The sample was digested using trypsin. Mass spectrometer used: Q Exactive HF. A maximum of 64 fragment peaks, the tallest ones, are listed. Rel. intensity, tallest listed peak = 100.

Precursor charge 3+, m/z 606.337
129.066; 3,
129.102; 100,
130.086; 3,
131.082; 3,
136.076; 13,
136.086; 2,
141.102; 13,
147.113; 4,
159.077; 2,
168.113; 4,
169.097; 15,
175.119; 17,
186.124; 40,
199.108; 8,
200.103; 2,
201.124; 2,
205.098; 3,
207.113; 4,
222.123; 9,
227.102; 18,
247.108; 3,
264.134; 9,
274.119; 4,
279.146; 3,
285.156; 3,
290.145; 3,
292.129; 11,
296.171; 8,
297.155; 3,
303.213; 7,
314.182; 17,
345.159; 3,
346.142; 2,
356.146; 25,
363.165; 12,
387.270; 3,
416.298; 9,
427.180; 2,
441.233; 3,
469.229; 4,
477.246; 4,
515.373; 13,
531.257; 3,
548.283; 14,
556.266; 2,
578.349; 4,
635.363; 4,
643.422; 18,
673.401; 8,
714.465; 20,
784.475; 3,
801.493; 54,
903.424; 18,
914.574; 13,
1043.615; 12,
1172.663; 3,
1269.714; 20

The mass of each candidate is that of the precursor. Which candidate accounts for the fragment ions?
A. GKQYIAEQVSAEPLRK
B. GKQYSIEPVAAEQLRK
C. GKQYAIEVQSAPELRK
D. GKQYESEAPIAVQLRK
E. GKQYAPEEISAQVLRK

Choice E, GKQYAPEEISAQVLRK. b and y ions matched in the spectrum: 6 for A, 7 for B, 9 for C, 8 for D and 16 for E.

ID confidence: 0.99
Peak identities:
m/z 129.102: y1-H2O
m/z 130.086: y1-NH3
m/z 131.082: internal-SA-CO
m/z 136.076: Imm-Y
m/z 147.113: y1
m/z 159.077: internal-SA
m/z 168.113: b2-H2O
m/z 169.097: b2-NH3
m/z 186.124: b2
m/z 199.108: internal-PE-CO
m/z 200.103: internal-AQ
m/z 201.124: internal-IS
m/z 227.102: internal-PE
m/z 264.134: internal-QY-CO
m/z 292.129: internal-QY
m/z 296.171: b3-H2O
m/z 297.155: b3-NH3
m/z 303.213: y2
m/z 314.182: b3
m/z 356.146: internal-PEE
m/z 363.165: internal-QYA
m/z 416.298: y3
m/z 427.180: internal-APEE
m/z 469.229: internal-PEEI
m/z 477.246: b4
m/z 531.257: b5-NH3
m/z 548.283: b5
m/z 635.363: y11²⁺
m/z 643.422: y5
m/z 714.465: y6
m/z 784.475: y7-NH3
m/z 801.493: y7
m/z 903.424: b8
m/z 914.574: y8
m/z 1043.615: y9
m/z 1172.663: y10
m/z 1269.714: y11